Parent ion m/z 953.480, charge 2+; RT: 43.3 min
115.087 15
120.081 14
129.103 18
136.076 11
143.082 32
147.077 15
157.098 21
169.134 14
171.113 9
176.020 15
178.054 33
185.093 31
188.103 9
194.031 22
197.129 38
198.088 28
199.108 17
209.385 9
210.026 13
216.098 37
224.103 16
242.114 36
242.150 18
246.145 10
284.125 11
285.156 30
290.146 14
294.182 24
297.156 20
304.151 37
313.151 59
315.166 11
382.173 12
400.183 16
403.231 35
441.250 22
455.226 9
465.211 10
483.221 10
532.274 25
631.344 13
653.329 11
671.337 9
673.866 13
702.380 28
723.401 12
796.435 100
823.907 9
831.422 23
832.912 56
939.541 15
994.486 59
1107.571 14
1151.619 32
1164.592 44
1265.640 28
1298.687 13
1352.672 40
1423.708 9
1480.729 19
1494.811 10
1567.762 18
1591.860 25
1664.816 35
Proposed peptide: AAVPSGASTGIYEAVELRD (99%)
Formula: C82H132N22O30
Cleavages seen: 16 of 18
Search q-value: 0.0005
Neutral mass: 1904.945 Da
Cleavage: one end was not made by the enzyme
Stretches of unproven order: R18-D19
Explained peaks:
994.49,y8
313.15,internal PSGA
832.91,y16++
1164.59,y10
1352.67,y12
216.10,internal SGA
242.11,internal PSG
1664.82,y16
403.23,y3
143.08,b2
702.38,y6
1265.64,y11
198.09,internal SGA-H2O
532.27,y4
831.42,y7
1480.73,y14
1567.76,y15
242.15,b3
400.18,internal PSGAS
224.10,internal PSG-H2O
115.09,a2
1107.57,y9
290.15,y2
631.34,y5
136.08,immonium Y
1423.71,y13
823.91,y16-H2O++

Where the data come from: The sample analysed here came from Macrostomum lignano. The sample: strain: DV1; material: tail tissue; extract: deglycosylated. The protease used was Lys-N. Precursors were fragmented using HCD; instrument: Q Exactive.